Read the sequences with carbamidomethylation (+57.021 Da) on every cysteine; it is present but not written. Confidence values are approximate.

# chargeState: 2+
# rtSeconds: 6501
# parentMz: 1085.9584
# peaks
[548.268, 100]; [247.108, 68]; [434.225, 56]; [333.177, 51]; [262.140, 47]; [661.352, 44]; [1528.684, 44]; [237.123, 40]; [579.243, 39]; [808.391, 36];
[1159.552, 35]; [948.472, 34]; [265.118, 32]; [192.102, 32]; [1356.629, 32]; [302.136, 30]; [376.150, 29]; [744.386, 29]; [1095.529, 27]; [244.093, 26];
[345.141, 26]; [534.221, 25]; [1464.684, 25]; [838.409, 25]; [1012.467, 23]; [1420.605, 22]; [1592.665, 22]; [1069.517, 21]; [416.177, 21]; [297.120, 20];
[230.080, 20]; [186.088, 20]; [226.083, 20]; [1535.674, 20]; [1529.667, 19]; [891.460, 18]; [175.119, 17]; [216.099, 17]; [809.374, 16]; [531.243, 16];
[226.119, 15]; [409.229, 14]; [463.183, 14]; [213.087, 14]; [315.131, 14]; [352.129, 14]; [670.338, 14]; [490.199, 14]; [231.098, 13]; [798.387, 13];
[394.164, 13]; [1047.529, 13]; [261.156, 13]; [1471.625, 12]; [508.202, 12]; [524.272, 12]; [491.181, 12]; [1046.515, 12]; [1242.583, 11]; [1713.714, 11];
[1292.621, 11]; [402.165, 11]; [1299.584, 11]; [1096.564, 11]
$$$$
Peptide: YTENAGDGGM(+15.99)FGFM(+15.99)INTADK, 99%
Precursor mass error: +1.8 ppm; Intensity explained: 69%; Backbone bonds with an ion: 14 of 19; Observed mass: 2169.902 Da; Residues the ladder does not order: Y1-T2, G8-M10, G12-F13, D19-K20
Annotation:
  548.268 y(5)
  247.108 b(2)-H2O
  434.225 y(4)
  333.177 y(3)
  262.140 y(2)
  661.352 y(6)
  1528.684 y(15)-CH4SO
  237.123 a(2)
  579.243 b(5)
  808.391 y(7)
  1159.552 y(10)
  265.118 b(2)
  1356.629 y(13)-CH4SO
  376.150 b(3)-H2O
  744.386 y(7)-CH4SO
  244.093 internal EN
  345.141 internal TEN
  1012.467 y(9)
  1420.605 y(13)
  1592.665 y(15)
  416.177 internal TENA
  297.120 internal ENA-H2O
  186.088 internal NA
  226.083 internal EN-H2O
  1535.674 y(14)
  891.460 y(8)-CH4SO
  216.099 internal NT
  531.243 y(5)-NH3
  213.087 internal TE-H2O
  315.131 internal ENA
  490.199 b(4)-H2O
  231.098 internal TE
  394.164 b(3)
  508.202 b(4)
  491.181 b(4)-NH3
  1242.583 y(11)-CH4SO
  402.165 internal NTAD

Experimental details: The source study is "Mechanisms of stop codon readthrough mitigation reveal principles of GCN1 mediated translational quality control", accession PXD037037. The study covers Caenorhabditis elegans and Homo sapiens. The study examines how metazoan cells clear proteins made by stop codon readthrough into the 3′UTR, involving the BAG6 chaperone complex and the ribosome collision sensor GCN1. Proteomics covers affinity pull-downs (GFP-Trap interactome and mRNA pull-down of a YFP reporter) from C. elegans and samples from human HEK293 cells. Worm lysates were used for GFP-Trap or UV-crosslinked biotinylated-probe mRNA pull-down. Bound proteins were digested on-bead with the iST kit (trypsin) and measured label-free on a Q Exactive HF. The proteins were cleaved with trypsin. Fragment spectra were generated by HCD and measured on Q Exactive HF.